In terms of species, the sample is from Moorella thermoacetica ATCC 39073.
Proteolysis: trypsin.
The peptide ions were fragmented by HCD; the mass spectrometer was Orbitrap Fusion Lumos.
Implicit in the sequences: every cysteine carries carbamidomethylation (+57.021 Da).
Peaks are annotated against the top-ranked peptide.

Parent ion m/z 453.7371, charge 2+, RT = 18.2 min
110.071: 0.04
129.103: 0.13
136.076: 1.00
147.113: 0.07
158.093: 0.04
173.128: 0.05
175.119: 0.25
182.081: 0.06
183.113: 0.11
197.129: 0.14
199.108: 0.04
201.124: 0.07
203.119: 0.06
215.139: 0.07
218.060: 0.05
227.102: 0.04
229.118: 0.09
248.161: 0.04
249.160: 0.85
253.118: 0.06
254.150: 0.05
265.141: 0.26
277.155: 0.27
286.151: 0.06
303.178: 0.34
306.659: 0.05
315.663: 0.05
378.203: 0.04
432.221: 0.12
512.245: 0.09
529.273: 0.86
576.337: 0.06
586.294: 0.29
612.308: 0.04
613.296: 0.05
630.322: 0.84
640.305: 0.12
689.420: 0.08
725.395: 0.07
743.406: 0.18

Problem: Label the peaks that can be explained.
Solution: {"175.119": "y1", "303.178": "y2", "432.221": "y3", "529.273": "y4", "265.141": "y4^2", "630.322": "y5", "315.663": "y5^2", "743.406": "y6", "277.155": "b2", "378.203": "b3", "158.093": "y1-17", "286.151": "y2-17", "512.245": "y4-17", "612.308": "y5-18", "613.296": "y5-17", "306.659": "y5-18^2", "725.395": "y6-18", "249.160": "a2", "197.129": "internal LT-18", "199.108": "internal TP", "215.139": "internal LT", "227.102": "internal PE", "136.076": "imm Y"}

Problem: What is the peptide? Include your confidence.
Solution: YLTPEQR
Confidence: near certain

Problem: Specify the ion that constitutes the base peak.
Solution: For m/z 136.076, the assignment is imm Y: the immonium ion of tyrosine.

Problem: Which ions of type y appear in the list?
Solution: y1, y2, y3, y4, y5 and y6.

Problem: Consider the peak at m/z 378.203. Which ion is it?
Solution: m/z: 378.203 | Ion: b3 | Description: the first 3 residues (YLT), charge 1+

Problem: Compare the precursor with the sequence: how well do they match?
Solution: From the calculated m/z, 453.7376, an error of -1.1 ppm follows.